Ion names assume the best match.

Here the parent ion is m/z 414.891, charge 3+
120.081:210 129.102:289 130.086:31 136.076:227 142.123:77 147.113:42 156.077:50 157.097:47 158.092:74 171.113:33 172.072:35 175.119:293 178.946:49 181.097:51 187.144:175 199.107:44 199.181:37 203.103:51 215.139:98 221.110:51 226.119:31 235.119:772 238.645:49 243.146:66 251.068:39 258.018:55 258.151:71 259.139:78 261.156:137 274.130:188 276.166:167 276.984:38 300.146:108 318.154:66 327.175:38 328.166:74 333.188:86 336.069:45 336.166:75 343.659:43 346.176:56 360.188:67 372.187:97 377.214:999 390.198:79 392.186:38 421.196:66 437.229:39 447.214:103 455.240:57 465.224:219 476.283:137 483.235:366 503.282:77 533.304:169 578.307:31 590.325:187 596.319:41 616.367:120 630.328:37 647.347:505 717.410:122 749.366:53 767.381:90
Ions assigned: {"120.081": "immonium F", "129.102": "GV-CO internal", "157.097": "GV internal", "158.092": "y1-NH3", "171.113": "LG internal", "172.072": "GGG internal", "175.119": "y1", "181.097": "PT-H2O internal", "199.107": "PT internal", "203.103": "TT internal", "235.119": "b2", "238.645": "y4++", "259.139": "y2-NH3", "276.166": "y2", "318.154": "b3-H2O", "327.175": "b6++", "328.166": "PTF-H2O internal", "336.166": "b3", "346.176": "PTF internal", "360.188": "y3-NH3", "377.214": "y3", "455.240": "a4", "465.224": "b4-H2O", "476.283": "y4", "483.235": "b4", "533.304": "y5", "578.307": "b5-H2O", "590.325": "y6", "596.319": "b5", "647.347": "y7", "749.366": "b8-H2O", "767.381": "b8"}
Best candidate: HPTFLGGGVTTR [very high]
Theoretical neutral mass: 1241.6517 Da
Matched intensity: 68%
Species: Salpingoeca rosetta
Stretches of unproven order: H1-P2

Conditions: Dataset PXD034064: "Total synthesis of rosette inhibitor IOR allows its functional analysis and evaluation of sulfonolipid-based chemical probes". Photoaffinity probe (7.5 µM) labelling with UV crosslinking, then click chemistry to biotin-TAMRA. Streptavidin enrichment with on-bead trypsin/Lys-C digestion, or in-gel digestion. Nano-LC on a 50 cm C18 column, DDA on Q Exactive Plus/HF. The peptides result from digestion with trypsin.